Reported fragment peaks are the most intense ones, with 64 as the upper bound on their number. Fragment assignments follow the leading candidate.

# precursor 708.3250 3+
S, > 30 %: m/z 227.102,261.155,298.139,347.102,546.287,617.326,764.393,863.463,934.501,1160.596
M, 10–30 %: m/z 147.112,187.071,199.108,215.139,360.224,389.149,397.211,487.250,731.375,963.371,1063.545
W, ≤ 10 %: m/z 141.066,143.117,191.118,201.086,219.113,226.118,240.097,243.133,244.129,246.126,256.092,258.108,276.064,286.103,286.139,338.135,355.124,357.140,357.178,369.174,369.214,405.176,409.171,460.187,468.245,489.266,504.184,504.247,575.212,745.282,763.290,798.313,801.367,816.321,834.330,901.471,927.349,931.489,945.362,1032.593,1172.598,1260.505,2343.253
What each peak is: y1 = 147.11 | y2 = 261.16 | y3 = 360.22 | y4 = 489.27 | y5 = 546.29 | y6 = 617.33 | y7 = 764.39 | y8 = 863.46 | y9 = 934.50 | y10 = 1063.55 | y11 = 1160.60 | b2 = 187.07 | b3 = 347.10 | b4 = 460.19 | b5 = 575.21 | b7 = 763.29 | b8 = 834.33 | b9 = 963.37 | b12 = 1260.51 | y2-17 = 244.13 | b7-18 = 745.28 | b8-18 = 816.32 | b9-18 = 945.36 | int. FA-28 = 191.12 | int. EP-28 = 199.11 | int. AE = 201.09 | int. FA = 219.11 | int. EP = 227.10 | int. AGE-18 = 240.10 | int. AGE = 258.11 | int. N[+0.9840]C[+57.0215] = 276.06 | int. GEV = 286.14 | int. AEP = 298.14 | int. AGEV = 357.18 | int. N[+0.9840]C[+57.0215]I = 389.15 | int. PEAV = 397.21 | int. FAGE = 405.18
Top candidate: AN[+0.9840]C[+57.0215]IDSTAEPEAVFAGEVNK
ID confidence: high
Theoretical neutral mass: 2121.9525 Da; Share of listed intensity explained: 80%; Bond coverage: 17 of 19; Protein: rRNA 2'-O-methyltransferase fibrillarin (fib-1, Q22053); Protein positions: 297-316

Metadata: Taxonomy: Caenorhabditis elegans. Conditions of this sample: material: whole worm lysate, RNA bait pulldown; time: gravid adult; medium: NGM plates with E. coli HB101. The protease here was trypsin. Run on Q Exactive. The peak lists were processed by MaxQuant, which moves fragments of known charge to their 1+ m/z.